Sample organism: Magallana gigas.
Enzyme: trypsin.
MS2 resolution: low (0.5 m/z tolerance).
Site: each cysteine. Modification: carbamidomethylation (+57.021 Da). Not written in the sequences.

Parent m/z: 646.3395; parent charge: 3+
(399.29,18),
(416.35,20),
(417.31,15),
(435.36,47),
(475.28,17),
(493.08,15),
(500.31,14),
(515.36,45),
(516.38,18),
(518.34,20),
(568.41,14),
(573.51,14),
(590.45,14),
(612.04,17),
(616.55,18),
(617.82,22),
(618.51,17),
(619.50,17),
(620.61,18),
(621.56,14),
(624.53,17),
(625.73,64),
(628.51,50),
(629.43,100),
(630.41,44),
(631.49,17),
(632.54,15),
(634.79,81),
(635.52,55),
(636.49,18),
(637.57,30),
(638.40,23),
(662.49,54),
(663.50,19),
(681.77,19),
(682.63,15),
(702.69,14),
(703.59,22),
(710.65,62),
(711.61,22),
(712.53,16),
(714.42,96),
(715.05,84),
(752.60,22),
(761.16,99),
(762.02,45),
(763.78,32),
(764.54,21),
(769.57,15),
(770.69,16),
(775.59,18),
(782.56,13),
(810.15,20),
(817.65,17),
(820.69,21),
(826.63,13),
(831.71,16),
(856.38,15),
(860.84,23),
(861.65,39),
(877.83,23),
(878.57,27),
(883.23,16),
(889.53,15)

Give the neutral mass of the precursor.
1935.997 Da, from (m/z − 1.00728) × 3.

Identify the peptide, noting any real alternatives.
DTSITGPQTFNLFVQLR
Match confidence: near certain

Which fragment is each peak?
y3 at 416.35 | y4 at 515.36 | y5 at 662.49 | y6 at 775.59 | y7 at 889.53 | y12 2+ at 710.65 | y13 2+ at 761.16 | y14 2+ at 817.65 | b5 at 518.34 | b12-H2O 2+ at 629.43 | y4 13C at 516.38 | y5 13C at 663.50

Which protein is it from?
Dedicator of cytokinesis protein 1 (A0A8W8J173), residues 204 to 220; it is shared, with other genes numbering 2.

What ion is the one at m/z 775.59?
m/z 775.59 = y6; the last 6 residues (LFVQLR), charge 1+.

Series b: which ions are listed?
b5.